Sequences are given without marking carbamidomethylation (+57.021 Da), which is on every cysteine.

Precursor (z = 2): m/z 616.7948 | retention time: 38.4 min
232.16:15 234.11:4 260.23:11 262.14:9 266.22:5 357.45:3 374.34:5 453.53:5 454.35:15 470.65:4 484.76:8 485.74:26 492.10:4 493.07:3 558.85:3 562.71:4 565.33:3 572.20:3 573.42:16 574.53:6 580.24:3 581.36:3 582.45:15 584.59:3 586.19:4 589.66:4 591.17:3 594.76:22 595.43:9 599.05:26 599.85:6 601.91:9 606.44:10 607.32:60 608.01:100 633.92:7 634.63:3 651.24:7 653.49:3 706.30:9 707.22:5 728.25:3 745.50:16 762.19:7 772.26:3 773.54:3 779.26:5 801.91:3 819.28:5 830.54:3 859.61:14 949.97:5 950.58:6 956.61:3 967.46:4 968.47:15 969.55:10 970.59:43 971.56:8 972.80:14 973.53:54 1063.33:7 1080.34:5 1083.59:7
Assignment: CVNNYQGMLK(+6), probability 99%
Mods: a heavy SILAC label on K10
Molecular formula: C45[13C]6H83N15O16S2
Theoretical neutral mass: 1231.5785 Da
Precursor mass error: -2.8 ppm
Share of listed intensity explained: 39%
Cleavages seen: 6 of 9
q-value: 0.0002
Measured neutral mass: 1231.575 Da
Residues whose order the peaks leave open: C1-V2, G7-M8, L9-K10
Explained peaks: 608.01 [precursor-H2O²⁺] | 973.53 [y8] | 745.50 [y6] | 454.35 [y4] | 232.16 [a2] | 582.45 [y5] | 859.61 [y7] | 260.23 [b2] | 651.24 [b5] | 266.22 [y2] | 374.34 [b3] | 779.26 [b6] | 967.46 [b8] | 956.61 [y8-NH3] | 565.33 [y5-NH3]

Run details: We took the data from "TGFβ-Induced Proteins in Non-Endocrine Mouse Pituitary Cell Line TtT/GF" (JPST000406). The sample was obtained from Mus musculus. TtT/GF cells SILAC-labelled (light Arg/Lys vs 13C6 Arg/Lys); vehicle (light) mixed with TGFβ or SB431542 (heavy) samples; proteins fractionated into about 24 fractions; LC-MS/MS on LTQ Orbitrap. The sample: strain: TtT/GF; material: cultured cells; silac mix: vehicle (light) and TGFβ (heavy); fraction: fraction 19. The digesting enzyme was trypsin. Spectra were acquired on LTQ Orbitrap. The fragment scans are low resolution (about ±0.5 m/z).